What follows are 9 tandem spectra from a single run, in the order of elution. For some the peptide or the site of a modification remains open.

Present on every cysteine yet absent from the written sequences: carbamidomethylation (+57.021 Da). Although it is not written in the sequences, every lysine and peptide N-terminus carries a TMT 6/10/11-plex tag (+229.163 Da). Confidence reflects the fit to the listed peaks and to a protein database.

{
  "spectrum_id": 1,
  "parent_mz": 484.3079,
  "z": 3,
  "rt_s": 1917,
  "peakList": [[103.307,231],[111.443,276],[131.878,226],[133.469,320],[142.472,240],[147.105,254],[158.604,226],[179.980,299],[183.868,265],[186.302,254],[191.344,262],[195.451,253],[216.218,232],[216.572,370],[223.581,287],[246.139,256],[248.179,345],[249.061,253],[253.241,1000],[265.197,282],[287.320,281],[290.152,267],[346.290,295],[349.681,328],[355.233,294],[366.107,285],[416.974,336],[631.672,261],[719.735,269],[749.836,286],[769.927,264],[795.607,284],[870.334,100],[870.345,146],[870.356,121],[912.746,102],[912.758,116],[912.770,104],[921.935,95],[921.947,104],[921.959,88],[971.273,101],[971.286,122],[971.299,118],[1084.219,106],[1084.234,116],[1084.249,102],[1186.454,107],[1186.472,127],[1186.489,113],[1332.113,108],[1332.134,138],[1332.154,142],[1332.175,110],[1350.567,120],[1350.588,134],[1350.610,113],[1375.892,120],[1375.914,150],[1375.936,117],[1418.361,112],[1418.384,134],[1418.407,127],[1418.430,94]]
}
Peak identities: no ion series assigned
Ranking: no peptide assigned

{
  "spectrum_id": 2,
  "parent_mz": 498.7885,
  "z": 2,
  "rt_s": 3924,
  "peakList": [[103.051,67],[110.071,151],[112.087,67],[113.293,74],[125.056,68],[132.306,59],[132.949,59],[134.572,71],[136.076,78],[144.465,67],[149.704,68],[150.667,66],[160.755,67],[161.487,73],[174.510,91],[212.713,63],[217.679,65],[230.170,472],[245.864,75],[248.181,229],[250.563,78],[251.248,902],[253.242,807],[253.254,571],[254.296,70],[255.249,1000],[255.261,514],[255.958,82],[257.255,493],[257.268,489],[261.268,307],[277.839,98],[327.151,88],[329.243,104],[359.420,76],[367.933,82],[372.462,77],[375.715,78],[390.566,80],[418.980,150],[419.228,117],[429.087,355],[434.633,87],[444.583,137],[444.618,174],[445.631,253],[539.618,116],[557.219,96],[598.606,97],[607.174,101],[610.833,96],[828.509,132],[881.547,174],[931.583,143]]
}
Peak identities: no ion series assigned
Ranking: no reliable match

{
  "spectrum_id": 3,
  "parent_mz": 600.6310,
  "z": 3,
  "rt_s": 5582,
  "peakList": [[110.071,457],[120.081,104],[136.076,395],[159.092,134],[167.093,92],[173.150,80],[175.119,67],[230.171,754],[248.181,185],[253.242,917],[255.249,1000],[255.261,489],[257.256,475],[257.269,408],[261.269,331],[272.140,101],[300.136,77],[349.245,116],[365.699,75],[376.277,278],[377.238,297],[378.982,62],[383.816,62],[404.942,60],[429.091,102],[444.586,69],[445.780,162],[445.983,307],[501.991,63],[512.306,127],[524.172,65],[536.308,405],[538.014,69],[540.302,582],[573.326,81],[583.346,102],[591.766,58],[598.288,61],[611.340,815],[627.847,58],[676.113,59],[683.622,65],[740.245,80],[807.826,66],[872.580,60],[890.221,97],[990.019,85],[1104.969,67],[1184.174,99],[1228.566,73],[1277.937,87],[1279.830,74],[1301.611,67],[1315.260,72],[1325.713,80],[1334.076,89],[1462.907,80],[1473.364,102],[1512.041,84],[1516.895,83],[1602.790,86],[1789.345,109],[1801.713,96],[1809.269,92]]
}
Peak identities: no ion series assigned
Ranking: unassigned

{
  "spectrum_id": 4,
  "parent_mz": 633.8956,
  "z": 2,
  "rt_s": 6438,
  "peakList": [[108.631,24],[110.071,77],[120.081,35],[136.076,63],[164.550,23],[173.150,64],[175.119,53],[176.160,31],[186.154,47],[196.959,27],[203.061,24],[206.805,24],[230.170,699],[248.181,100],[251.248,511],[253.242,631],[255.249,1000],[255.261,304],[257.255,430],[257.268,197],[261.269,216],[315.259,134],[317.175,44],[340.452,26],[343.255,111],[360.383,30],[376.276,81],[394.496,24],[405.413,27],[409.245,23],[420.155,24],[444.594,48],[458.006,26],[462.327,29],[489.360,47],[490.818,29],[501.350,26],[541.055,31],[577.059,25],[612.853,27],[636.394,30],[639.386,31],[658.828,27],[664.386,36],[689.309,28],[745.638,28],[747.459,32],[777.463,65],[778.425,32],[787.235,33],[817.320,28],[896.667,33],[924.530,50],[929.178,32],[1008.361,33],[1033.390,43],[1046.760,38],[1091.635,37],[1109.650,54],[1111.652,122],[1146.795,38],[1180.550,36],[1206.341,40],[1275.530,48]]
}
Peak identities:
- y1, 376.276
- y2, 489.360
- y5, 777.463
- y6, 924.530
- b1, 343.255
- b4, 664.386
- b5, 778.425
- a1, 315.259
- a2, 462.327
- a4, 636.394
- Imm-F, 120.081
- intact tag, 230.170
Ranking:
1) IFSSNLK (possible)

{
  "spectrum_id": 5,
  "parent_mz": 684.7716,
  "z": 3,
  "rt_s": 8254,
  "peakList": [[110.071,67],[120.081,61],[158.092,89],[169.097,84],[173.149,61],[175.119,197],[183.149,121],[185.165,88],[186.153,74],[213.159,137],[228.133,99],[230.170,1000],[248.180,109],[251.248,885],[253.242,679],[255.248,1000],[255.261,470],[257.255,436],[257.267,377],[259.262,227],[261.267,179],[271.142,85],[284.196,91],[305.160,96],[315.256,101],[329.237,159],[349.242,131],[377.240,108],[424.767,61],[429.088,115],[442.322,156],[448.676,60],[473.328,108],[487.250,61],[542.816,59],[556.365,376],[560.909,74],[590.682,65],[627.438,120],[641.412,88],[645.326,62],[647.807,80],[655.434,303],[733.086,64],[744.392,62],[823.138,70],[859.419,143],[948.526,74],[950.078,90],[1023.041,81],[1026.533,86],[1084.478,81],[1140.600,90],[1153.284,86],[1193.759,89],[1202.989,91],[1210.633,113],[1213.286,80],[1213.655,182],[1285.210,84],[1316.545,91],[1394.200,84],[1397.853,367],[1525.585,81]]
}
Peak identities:
- y1, 175.119
- y10, 1397.853
- b1, 329.237
- b2, 442.322
- b3, 556.365
- b4, 655.434
- y1-NH3, 158.092
- a4, 627.438
- intact tag, 230.170
Ranking:
1) VLNVPILLNSEVKR (possible)

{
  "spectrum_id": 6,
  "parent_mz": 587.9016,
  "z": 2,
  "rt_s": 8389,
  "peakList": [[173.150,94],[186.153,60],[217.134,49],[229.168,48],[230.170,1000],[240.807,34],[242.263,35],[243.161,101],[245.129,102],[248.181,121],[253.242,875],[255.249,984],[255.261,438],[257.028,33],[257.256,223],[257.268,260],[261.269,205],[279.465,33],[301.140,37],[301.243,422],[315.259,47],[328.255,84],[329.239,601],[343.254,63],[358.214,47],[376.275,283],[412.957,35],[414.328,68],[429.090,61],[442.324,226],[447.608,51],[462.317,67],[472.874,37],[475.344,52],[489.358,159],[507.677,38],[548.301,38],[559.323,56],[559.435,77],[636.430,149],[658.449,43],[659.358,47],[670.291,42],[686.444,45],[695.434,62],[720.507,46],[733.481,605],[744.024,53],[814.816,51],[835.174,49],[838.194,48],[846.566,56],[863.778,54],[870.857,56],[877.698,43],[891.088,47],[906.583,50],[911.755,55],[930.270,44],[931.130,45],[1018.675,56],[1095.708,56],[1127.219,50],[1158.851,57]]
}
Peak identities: no ion series assigned
Ranking: none found

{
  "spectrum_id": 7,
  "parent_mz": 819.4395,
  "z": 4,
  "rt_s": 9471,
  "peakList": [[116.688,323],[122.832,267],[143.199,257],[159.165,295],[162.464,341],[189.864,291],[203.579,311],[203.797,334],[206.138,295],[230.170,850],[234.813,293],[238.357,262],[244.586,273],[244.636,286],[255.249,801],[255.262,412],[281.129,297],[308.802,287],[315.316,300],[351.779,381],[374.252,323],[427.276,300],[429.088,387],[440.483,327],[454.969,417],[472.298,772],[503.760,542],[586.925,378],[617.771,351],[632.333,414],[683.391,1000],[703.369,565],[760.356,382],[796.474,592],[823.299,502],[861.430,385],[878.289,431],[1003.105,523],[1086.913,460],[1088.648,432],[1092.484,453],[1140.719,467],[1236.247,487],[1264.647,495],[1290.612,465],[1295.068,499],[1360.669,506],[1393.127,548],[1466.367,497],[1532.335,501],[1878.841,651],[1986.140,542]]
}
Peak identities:
- y6, 632.333
- y7, 703.369
- y9, 861.430
- y14, 1360.669
- b2, 472.298
- b4, 683.391
- b5, 796.474
- intact tag, 230.170
Ranking:
1) EIPNLPPVAAHTANFLLNASNSAATPASTR (possible)

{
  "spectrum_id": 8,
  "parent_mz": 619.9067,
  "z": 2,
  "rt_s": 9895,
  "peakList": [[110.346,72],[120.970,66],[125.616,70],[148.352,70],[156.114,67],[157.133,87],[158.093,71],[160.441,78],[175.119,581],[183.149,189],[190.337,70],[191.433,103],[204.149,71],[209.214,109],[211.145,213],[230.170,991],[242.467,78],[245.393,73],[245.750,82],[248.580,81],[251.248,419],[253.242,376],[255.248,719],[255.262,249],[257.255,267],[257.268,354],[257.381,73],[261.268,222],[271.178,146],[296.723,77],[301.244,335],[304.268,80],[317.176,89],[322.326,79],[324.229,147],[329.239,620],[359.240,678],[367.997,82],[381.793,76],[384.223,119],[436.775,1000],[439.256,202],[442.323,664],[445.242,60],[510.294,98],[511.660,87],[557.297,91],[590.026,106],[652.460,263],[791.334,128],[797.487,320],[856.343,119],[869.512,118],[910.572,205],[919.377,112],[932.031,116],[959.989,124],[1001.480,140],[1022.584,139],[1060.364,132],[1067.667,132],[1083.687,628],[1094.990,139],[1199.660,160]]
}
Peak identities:
- y1, 175.119
- y3, 359.240
- y7, 797.487
- y8, 910.572
- b1, 329.239
- b2, 442.323
- b4, 652.460
- y1-NH3, 158.093
- y2-NH3, 271.178
- a1, 301.244
- internal LPL, 324.229
- internal PLLD, 439.256
- internal PLLDA, 510.294
- intact tag, 230.170
Ranking:
1) VLPLLDALR (likely)

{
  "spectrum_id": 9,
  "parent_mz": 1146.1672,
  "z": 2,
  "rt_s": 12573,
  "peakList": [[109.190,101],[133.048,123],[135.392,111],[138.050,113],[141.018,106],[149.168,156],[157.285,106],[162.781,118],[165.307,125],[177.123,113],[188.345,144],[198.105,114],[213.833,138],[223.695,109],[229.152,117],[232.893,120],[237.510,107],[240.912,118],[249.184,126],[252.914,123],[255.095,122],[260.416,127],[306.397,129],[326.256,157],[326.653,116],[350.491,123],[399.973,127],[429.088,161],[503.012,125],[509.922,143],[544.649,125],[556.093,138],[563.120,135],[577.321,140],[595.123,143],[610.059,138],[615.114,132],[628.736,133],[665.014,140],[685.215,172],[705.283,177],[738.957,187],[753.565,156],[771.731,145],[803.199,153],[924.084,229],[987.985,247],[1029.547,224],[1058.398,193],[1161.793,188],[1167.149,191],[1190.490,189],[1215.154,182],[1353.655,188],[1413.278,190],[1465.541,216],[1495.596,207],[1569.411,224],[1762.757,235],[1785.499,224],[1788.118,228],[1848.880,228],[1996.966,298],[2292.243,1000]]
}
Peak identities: no ion series assigned
Ranking: not identified

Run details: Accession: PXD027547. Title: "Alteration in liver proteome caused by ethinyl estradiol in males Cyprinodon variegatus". Species of origin: Cyprinodon variegatus. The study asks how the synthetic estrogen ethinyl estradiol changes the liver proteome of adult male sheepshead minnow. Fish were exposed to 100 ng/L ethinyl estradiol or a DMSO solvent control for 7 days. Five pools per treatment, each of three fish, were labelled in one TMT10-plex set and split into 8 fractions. Sample conditions: run type: fraction series; material: liver; sex: male; TMT mix: 5 ethinyl estradiol 100 ng/L pools and 5 solvent control (DMSO) pools; time: 7 days exposure. For digestion, trypsin was used. Data were collected on LTQ Orbitrap Elite.